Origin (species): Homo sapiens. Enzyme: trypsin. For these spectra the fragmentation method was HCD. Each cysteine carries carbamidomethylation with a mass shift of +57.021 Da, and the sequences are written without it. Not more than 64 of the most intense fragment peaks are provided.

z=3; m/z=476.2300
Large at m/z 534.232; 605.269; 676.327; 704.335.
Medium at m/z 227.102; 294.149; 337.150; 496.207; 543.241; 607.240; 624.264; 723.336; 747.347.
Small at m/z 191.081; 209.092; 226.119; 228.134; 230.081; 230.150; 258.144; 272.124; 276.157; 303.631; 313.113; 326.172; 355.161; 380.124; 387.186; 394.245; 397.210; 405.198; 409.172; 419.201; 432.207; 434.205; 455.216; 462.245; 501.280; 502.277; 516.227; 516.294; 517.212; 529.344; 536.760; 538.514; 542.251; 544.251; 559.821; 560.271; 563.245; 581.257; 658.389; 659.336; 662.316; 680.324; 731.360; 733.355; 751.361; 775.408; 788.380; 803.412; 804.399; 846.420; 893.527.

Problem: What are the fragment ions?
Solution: 276.157 y_2 +EK | 405.198 y_3 +E | 605.269 y_5 +AE | 747.347 y_7 +AA | 846.420 y_8 +V | 536.760 y_10^2 +PE | 227.102 b_2 +EP | 355.161 b_3 +Q | 581.257 b_5 +PE | 680.324 b_6 +V | 751.361 b_7 +A | 258.144 y_2-H2O | 387.186 y_3-H2O | 516.227 y_4-H2O | 517.212 y_4-NH3 | 209.092 b_2-H2O | 337.150 b_3-H2O | 434.205 b_4-H2O | 563.245 b_5-H2O | 662.316 b_6-H2O | 733.355 b_7-H2O | 226.119 internal-PQ | 272.124 internal-AAE | 326.172 internal-PEV | 397.210 internal-PEVA

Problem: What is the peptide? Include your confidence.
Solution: EPQPEVAAAEEEK
Confidence: almost certain

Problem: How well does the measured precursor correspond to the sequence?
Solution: Theoretical m/z = 476.2281, thus error = +4.1 ppm.

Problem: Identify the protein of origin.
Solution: Monocarboxylate transporter 4 (SLC16A3, O15427), residues 416 to 428.

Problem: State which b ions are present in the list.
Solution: b2, b3, b5, b6 and b7.